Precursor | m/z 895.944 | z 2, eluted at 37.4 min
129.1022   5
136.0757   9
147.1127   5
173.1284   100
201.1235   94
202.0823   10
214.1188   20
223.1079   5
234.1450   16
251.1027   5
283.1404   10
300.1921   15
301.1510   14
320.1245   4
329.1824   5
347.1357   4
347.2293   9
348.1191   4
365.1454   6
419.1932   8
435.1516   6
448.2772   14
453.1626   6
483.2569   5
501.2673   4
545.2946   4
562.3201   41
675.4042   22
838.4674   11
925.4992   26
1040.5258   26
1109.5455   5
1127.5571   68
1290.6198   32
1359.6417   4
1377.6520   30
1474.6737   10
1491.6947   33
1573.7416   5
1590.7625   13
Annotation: a2 at 173.1284, b2 at 201.1235, y10 at 1127.5571, y5 at 562.3201, y13 at 1491.6947, y11 at 1290.6198, y12 at 1377.6520, y8 at 925.4992, y9 at 1040.5258, y6 at 675.4042, int. VN at 214.1188, y2 at 234.1450, b3 at 300.1921, y4 at 448.2772, int. VNS at 301.1510, y14 at 1590.7625, y7 at 838.4674, y13-NH3 at 1474.6737, int. VNS-H2O at 283.1404, int. NS at 202.0823, y3 at 347.2293, Imm-Y at 136.0757, int. SYSD at 453.1626, int. NSY at 365.1454, int. SY at 251.1027, int. SY-CO at 223.1079, y14-NH3 at 1573.7416, b5-H2O at 483.2569, y10-H2O at 1109.5455, int. INT at 329.1824, y1-H2O at 129.1022, y1 at 147.1127, y12-H2O at 1359.6417, int. NSY-H2O at 347.1357, y5-NH3 at 545.2946, b5 at 501.2673
Best match: TVVNSYSDSYINTLSK (0.99)
Mods: none; Molecular formula: C78H123N19O29; Cleavages seen: 14 of 15; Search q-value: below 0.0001; Measured neutral mass: 1789.873 Da

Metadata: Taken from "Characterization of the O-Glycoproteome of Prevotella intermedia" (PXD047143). Sample species: Prevotella intermedia ATCC 25611 = DSM 20706. The digesting enzyme was trypsin. Acquired on Orbitrap Fusion Lumos.